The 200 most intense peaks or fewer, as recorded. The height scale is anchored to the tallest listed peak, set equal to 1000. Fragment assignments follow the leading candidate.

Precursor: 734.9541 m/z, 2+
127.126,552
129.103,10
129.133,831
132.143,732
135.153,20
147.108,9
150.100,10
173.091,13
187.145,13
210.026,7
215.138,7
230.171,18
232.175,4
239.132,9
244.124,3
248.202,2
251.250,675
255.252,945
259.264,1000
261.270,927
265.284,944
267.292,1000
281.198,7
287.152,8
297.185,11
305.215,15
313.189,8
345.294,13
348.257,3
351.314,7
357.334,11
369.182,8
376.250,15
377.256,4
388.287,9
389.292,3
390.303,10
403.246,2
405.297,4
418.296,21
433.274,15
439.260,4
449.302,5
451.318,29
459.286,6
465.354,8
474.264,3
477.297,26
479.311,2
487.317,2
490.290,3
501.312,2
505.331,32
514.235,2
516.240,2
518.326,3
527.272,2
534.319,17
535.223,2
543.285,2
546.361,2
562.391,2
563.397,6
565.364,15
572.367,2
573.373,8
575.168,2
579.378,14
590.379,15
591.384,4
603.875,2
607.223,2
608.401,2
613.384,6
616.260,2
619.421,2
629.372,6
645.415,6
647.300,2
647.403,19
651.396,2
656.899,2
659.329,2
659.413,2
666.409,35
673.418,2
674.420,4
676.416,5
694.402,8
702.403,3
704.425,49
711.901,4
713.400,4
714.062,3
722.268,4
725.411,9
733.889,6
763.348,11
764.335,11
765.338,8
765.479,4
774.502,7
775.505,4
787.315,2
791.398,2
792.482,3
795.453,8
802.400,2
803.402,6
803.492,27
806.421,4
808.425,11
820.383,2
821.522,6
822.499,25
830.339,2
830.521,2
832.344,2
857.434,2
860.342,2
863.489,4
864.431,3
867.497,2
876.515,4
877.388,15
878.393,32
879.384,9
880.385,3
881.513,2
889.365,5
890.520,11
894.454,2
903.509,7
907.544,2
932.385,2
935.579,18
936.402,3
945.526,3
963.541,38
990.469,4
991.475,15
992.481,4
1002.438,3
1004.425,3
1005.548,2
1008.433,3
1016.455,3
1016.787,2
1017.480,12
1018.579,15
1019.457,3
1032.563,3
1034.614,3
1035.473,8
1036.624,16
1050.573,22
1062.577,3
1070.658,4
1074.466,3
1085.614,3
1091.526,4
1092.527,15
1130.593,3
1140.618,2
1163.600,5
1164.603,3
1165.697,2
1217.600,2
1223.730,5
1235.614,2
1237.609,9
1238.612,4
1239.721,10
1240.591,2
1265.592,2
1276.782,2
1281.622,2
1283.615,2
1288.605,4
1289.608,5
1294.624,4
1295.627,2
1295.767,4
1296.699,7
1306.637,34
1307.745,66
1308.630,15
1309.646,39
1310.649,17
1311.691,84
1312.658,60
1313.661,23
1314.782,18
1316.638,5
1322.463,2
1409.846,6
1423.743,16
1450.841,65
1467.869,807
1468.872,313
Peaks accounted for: 451.32 is y1, 579.38 is y2, 666.41 is y3, 765.48 is y4, 822.50 is y5, 935.58 is y6, 1036.62 is y7, 433.27 is b1, 534.32 is b2, 647.40 is b3, 704.43 is b4, 803.49 is b5, 890.52 is b6, 1018.58 is b7, 459.29 is y6-H2O²⁺, 305.22 is whole tag, 127.13 is tag reporter, 129.13 is tag reporter, 132.14 is tag reporter, 135.15 is tag reporter
Rank 1: (tmtpro)-QTLGVSQK(tmtpro) (prob. 90%)
Mods: a TMTpro tag on the N-terminus and a TMTpro tag on K8; Elemental formula: C52[13C]14H115N13[15N]4O19; Share of listed intensity explained: 23%; Neutral mass: 1467.894 Da; Order taken from the database: none

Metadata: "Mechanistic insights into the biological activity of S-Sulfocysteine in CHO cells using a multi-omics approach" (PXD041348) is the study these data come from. The sample was taken from Cricetulus griseus. Sample conditions: run type: fraction series; strain: CHO-K1 GS; material: cells; extract: tryptic peptides, high pH reversed-phase fraction; fraction: fraction 3. Digested with trypsin. What were the spectra measured on? timsTOF Pro.